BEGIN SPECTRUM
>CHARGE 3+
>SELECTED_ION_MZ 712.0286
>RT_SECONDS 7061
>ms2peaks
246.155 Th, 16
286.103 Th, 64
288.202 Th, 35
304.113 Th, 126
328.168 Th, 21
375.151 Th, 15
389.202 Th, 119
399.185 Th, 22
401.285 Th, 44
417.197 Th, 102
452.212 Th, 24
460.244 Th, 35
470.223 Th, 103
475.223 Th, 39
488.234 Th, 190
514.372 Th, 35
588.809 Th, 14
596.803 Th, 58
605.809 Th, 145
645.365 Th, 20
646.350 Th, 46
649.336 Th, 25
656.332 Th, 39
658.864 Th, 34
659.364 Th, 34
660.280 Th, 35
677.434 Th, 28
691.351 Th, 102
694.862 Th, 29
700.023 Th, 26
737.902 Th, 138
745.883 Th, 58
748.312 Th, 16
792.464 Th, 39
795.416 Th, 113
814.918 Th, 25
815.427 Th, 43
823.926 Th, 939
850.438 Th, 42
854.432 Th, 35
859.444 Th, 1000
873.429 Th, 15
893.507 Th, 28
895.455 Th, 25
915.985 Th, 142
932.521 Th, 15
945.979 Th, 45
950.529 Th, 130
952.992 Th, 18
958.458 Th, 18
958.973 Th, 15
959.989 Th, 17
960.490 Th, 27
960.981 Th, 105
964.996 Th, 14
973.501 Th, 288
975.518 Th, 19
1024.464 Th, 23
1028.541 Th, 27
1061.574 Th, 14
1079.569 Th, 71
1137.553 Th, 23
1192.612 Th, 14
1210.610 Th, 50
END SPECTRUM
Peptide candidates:
  TSDIAGDGTTTATVLAHAIYR: 0.90
PTMs: none; Explained intensity: 68%; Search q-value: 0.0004
Interpreted peaks: {"659.36": "y5", "658.86": "y12++", "737.90": "y14++", "795.42": "y15++", "823.93": "y16++", "859.44": "y17++", "915.99": "y18++", "973.50": "y19++", "649.34": "y19+++", "304.11": "b3", "417.20": "b4", "488.23": "b5", "660.28": "b7", "814.92": "y16-H2O++", "850.44": "y17-H2O++", "286.10": "b3-H2O", "399.19": "b4-H2O", "470.22": "b5-H2O", "389.20": "a4", "375.15": "internal DGTT"}

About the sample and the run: Digestion enzyme: trypsin. Instrument: LTQ Orbitrap Velos, CID.